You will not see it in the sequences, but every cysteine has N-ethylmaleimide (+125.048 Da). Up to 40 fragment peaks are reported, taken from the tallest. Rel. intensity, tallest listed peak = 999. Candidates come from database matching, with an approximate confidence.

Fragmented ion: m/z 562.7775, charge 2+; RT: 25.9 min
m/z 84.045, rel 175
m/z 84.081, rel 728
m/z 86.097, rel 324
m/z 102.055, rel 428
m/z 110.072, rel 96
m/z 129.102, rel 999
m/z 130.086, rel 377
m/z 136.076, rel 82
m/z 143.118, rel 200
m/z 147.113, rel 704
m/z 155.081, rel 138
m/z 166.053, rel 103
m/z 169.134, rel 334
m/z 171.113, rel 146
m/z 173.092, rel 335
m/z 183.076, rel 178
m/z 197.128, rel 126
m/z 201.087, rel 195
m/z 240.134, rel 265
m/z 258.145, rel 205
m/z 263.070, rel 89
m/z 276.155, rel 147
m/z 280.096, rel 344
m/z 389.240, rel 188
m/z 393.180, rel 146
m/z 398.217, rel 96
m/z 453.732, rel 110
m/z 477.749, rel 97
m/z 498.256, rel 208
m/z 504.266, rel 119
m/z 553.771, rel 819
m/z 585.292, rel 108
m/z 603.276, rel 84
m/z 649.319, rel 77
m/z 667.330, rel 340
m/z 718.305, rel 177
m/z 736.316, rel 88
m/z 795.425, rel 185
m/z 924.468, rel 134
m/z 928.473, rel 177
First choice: EAEKYDLEK (confidence 99%)
PTMs: none; Theoretical neutral mass: 1123.5397 Da; Precursor mass error: +0.6 ppm; Cleavages seen: 8 of 8; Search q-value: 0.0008; From protein: Troponin T (mup-2, Q27371); Protein's organism: Caenorhabditis elegans; Order taken from the database: none
Explained peaks:
y1-18	129.10
p-18(2+)	553.77
K-17 immonium	84.08
y1	147.11
a1	102.06
y1-17	130.09
y5	667.33
a2	173.09
L/I immonium	86.10
y8(2+)	498.26
y2-18	258.15
b2	201.09
y3	389.24
y6	795.43
b2-18	183.08
b6-18	718.31
E-18 immonium	84.05
y2	276.16
y7	924.47
y4	504.27
y7-18(2+)	453.73
y6(2+)	398.22
b6	736.32
b5-18	603.28
Y immonium	136.08
y5-18	649.32

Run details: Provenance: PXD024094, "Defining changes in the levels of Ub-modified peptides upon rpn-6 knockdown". The specimen is from Caenorhabditis elegans. Experimental condition: material: whole worms; genotype: wild type; time: day 5 of adulthood; extract: diGly (K-ε-GG) peptide enrichment; treatment: vector RNAi (control). Protease: trypsin. Which instrument and fragmentation? Q Exactive HF and HCD.